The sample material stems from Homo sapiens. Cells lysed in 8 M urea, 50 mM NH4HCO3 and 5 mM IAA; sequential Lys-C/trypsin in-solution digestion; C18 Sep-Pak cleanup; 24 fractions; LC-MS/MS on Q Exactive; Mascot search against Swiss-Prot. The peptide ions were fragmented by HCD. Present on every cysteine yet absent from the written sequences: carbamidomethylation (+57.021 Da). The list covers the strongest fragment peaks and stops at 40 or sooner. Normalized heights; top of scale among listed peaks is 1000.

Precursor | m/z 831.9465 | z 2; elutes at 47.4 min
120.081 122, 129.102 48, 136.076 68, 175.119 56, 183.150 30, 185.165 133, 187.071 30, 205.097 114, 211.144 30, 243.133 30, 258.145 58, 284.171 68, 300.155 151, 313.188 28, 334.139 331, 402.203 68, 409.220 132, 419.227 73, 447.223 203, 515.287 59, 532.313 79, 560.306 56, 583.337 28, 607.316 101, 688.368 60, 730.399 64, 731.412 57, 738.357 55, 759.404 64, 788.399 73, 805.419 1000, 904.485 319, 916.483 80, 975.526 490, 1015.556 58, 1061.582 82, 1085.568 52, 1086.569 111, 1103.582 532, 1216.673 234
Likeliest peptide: FGELLQAVPLADSFR
Estimated probability: 99%
Modified residues: none
Precursor mass error: +0.4 ppm
Matched intensity: 80%
Cleavages seen: 9 of 14
Organism: Homo sapiens
Residues whose order the peaks leave open: F1-G2, P9-D12, S13-F14
Peak labels: 120.081 (Imm-F); 175.119 (y_1); 183.150 (int PL-CO); 187.071 (int GE); 205.097 (b_2); 211.144 (int PL); 243.133 (int EL); 300.155 (int GEL); 313.188 (int LQA); 334.139 (b_3); 409.220 (y_3); 419.227 (a_4); 447.223 (b_4); 532.313 (a_5); 560.306 (b_5); 688.368 (b_6); 731.412 (a_7); 759.404 (b_7); 788.399 (y_7-NH3); 805.419 (y_7); 904.485 (y_8); 975.526 (y_9); 1085.568 (y_10-H2O); 1103.582 (y_10); 1216.673 (y_11)